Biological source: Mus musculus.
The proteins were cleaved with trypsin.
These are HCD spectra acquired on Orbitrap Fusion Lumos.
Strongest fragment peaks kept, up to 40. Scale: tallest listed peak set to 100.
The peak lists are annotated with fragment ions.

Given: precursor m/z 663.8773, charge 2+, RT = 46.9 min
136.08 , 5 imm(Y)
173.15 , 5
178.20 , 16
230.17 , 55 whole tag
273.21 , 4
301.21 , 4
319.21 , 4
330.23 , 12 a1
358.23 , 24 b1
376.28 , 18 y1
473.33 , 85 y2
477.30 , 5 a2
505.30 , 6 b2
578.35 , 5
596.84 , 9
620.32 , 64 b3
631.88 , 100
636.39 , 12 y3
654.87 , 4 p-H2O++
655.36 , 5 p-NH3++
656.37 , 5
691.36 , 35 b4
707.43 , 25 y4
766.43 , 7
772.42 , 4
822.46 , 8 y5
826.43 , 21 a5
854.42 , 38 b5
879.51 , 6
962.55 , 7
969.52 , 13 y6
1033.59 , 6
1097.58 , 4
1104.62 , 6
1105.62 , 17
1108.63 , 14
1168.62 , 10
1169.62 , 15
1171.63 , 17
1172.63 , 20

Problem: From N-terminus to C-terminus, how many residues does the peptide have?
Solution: Length: 7 residues.

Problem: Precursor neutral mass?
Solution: The calculation (m/z − 1.00728) × 2 returns 1325.740 Da.

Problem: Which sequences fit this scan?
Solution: {"(tmt)-QFDAYPK(tmt)": 0.99}